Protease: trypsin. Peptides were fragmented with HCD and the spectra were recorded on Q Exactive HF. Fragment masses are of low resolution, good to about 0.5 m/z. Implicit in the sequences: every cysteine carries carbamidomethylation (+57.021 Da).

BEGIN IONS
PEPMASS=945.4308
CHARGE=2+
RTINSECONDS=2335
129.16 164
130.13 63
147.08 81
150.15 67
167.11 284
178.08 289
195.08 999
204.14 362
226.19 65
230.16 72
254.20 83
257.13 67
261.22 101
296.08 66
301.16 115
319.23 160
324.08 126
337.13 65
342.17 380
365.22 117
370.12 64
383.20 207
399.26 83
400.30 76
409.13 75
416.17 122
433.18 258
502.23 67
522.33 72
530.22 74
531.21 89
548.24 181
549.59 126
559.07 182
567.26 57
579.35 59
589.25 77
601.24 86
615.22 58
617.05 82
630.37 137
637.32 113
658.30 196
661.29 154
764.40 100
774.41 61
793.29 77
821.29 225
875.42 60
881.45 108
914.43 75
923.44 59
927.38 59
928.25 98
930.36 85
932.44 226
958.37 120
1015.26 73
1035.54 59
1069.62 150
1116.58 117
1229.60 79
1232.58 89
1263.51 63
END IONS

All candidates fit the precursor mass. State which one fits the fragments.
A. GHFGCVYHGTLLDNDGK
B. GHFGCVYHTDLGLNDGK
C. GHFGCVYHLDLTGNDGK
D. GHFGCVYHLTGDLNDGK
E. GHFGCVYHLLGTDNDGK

A, namely GHFGCVYHGTLLDNDGK. b and y ions with a match: 23 for A, 18 for B, 16 for C, 19 for D and 17 for E.

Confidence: secure
Interpreted peaks: {"y(1)-H2O": 129.16, "y(1)": 147.08, "a(2)": 167.11, "b(2)-NH3": 178.08, "b(2)": 195.08, "y(2)": 204.14, "y(3)-H2O": 301.16, "y(3)": 319.23, "b(3)-H2O": 324.08, "b(3)": 342.17, "b(4)": 399.26, "y(4)-NH3": 416.17, "y(4)": 433.18, "y(5)-H2O": 530.22, "a(5) or y(5)-NH3": 531.21, "y(5)": 548.24, "y(11)^2": 617.05, "a(6)": 630.37, "b(6)": 658.30, "y(6)": 661.29, "y(7)": 774.41, "a(7)": 793.29, "b(7)": 821.29, "y(8)": 875.42, "y(9)-H2O": 914.43, "a(8)": 930.36, "y(9)": 932.44, "b(8)": 958.37, "y(10)": 1069.62, "b(10)": 1116.58, "b(11)": 1229.60, "y(11)": 1232.58}